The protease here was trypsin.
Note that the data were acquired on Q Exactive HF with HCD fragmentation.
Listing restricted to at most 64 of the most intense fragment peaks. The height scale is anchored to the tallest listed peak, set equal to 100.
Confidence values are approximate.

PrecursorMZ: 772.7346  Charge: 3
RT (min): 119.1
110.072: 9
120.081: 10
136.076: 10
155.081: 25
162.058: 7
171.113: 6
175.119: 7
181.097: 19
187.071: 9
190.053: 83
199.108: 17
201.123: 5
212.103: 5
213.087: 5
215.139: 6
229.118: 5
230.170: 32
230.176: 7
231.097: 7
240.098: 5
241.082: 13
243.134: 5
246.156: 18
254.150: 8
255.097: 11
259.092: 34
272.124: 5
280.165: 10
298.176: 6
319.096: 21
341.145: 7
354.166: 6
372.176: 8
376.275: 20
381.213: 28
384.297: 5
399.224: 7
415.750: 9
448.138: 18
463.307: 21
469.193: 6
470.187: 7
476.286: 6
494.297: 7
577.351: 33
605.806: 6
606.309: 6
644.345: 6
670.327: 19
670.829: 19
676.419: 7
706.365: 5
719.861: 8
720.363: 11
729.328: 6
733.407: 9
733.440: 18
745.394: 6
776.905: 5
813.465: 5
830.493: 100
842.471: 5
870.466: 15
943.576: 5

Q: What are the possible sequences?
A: [Acetyl]-M[Oxidation]EELDGEPTVTLIPGVNSK[TMT6plex]
Estimated confidence: high, 99%
Runners-up: none

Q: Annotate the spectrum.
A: y6 at 830.493 | b1 at 190.053 | int(EE) at 259.092 | y3 at 577.351 | cleaved tag at 230.170 | int(PG) at 155.081 | b2 at 319.096 | y2 at 463.307 | y1 at 376.275 | int(PT-H2O) at 181.097 | b3 at 448.138 | y5 at 733.440 | int(PT) at 199.108 | int(EE-H2O) at 241.082 | b2-CH4SO at 255.097 | int(PTV-H2O) at 280.165 | int(GE) at 187.071 | y6^2 at 415.750 | int(EEL) at 372.176 | int(PGV) at 254.150 | int(PTVT) at 399.224 | a1 at 162.058 | int(EE-CO) at 231.097 | y4 at 676.419 | int(TL) at 215.139 | int(PTV) at 298.176 | int(EEL-H2O) at 354.166 | int(PT-CO) at 171.113 | int(EL) at 243.134 | y6-NH3 at 813.465 | int(LD) at 229.118 | int(TV) at 201.123 | y7 at 943.576

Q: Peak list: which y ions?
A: y1, y2, y3, y4, y5, y6 and y7.

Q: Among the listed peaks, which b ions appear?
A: b1, b2 and b3.

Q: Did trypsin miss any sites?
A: No missed sites.